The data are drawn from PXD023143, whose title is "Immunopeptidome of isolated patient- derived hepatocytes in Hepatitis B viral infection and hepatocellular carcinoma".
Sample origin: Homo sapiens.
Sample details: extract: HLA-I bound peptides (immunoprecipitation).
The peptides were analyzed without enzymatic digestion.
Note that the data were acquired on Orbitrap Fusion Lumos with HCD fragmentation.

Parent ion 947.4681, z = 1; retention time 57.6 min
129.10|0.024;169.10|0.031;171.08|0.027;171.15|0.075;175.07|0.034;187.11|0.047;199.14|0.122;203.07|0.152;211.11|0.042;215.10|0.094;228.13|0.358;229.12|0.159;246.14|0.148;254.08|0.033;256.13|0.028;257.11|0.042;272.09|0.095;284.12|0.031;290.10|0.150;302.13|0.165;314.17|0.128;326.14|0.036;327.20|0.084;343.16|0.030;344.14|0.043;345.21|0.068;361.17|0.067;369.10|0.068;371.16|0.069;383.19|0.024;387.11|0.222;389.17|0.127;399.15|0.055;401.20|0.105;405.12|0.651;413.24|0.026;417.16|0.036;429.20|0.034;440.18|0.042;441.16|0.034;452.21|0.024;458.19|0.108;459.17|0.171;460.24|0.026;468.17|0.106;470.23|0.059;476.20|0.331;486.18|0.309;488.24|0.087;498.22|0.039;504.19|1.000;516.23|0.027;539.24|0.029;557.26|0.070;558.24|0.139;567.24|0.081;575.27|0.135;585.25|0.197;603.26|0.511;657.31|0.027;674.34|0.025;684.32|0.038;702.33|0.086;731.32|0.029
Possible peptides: {"DSSDVVVQV": "99%"}
PTMs: none
Monoisotopic mass: 946.4607 Da
Mass error: +0.1 ppm
Bond coverage: 6 of 8
Protein: Nucleolar GTP-binding protein 2 (GNL2, Q13823)
Order not fixed by the main ion series: D1-S2, Q8-V9
Labelled peaks:
171.15 → internal VV-CO
175.07 → a2
187.11 → internal DV-CO
199.14 → internal VV
203.07 → b2
215.10 → internal DV
228.13 → y2-H2O
246.14 → y2
284.12 → internal SDV-H2O
290.10 → b3
302.13 → internal SDV
314.17 → internal DVV
327.20 → y3-H2O
345.21 → y3
387.11 → b4-H2O
389.17 → internal SSDV
401.20 → internal SDVV
405.12 → b4
413.24 → internal DVVV
476.20 → a5
486.18 → b5-H2O
504.19 → b5
575.27 → a6
585.25 → b6-H2O
603.26 → b6
674.34 → a7
684.32 → b7-H2O
702.33 → b7